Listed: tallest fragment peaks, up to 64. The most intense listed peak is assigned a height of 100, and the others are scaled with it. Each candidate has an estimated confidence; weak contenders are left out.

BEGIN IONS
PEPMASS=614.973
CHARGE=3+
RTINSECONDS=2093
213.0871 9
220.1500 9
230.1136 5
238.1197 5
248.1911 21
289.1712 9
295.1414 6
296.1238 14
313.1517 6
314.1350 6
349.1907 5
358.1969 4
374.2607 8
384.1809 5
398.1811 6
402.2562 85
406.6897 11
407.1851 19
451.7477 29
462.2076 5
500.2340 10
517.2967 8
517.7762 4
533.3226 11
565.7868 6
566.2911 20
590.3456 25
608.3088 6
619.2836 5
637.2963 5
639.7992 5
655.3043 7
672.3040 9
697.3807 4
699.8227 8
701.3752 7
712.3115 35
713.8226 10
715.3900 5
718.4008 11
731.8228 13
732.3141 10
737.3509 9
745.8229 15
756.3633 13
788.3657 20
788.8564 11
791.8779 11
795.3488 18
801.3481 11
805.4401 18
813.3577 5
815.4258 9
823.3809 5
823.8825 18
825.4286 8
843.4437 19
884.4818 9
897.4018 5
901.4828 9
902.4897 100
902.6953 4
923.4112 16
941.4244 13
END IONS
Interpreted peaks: 248.1911 = y2+, 533.3226 = y5+, 590.3456 = y6+, 718.4008 = y7+, 805.4401 = y8+, 902.4897 = y9+, 451.7477 = y9++, 220.1500 = b2+, 500.2340 = b4+, 712.3115 = b6+, 813.3577 = b7+, 407.1851 = b7++, 941.4244 = b8+, 701.3752 = y7-NH3+, 884.4818 = y9-H2O+, 289.1712 = b3-H3PO4+, 402.2562 = b4-H3PO4+, 715.3900 = b7-H3PO4+, 795.3488 = b7-H2O+, 358.1969 = b7-H3PO4++, 398.1811 = b7-H2O++, 843.4437 = b8-H3PO4+, 923.4112 = b8-H2O+, 462.2076 = b8-H2O++, 213.0871 = int(PD), 230.1136 = int(TQ), 295.1414 = int(QPS-H2O), 296.1238 = int(PDT-H2O), 313.1517 = int(QPS), 314.1350 = int(PDT)
Candidate: R[Label:13C(6)]GS[Phospho]LPDTQPSQGPSTPK[Label:2H(4)]
Confidence: confident, 99%
Alternative assignments: none
Bond coverage: 10 of 16
Protein: Kinesin-like protein KIF18B (KIF18B, Q86Y91)
Measured neutral mass: 1841.897 Da
Residues the ladder does not order: R1-G2, S3-L4, P5-D6, P13-T15, P16-K17

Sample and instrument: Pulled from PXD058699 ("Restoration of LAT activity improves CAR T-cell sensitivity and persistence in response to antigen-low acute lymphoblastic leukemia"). The sample originates from Homo sapiens. Experimental condition: strain: Jurkat (CD22BBz CAR clone) co-incubated with NALM6; material: cells; time: 15 min co-incubation; extract: phosphopeptides (TiO2 and Fe-NTA enrichment); fraction: high pH fraction 6. The protease here was trypsin. Fragmentation was carried out by HCD, with Q Exactive HF-X as the instrument.